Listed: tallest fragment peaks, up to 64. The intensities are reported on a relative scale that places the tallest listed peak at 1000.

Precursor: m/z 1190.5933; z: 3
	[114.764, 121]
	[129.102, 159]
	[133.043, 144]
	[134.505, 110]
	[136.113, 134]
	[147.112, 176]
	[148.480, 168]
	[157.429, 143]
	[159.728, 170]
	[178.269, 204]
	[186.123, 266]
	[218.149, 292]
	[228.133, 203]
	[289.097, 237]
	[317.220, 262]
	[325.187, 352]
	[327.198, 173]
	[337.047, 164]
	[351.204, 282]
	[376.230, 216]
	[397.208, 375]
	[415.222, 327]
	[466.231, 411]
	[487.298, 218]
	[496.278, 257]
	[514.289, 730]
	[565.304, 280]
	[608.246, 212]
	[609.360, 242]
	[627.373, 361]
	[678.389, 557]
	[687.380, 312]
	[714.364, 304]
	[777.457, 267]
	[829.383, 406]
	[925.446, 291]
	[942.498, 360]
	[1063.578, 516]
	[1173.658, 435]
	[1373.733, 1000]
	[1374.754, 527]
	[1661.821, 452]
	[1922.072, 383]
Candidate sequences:
* LNVC[+57.0215]QVDIGEDEPVQIVC[+57.0215]GAPNVDAGQYVIVAK (0.90)
Calculated monoisotopic mass: 3568.7542 Da
Matched intensity: 40%
Cleavages seen: 10 of 32
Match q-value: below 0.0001
Observed mass: 3568.758 Da
Peak labels: 129.102 y1-H2O, 133.043 immonium C(cam), 147.112 y1, 218.149 y2, 228.133 b2, 289.097 internal C[+57.0215]GA, 317.220 y3, 325.187 internal PVQ, 327.198 b3, 687.380 y13^2, 714.364 b6, 829.383 b7, 925.446 b8-NH3, 1063.578 y10, 1373.733 y13, 1661.821 y16

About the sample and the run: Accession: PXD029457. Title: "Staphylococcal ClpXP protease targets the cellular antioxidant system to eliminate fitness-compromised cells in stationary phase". The sample comes from Staphylococcus aureus. Cleavage enzyme: trypsin. MS/MS acquired on Orbitrap Fusion Lumos.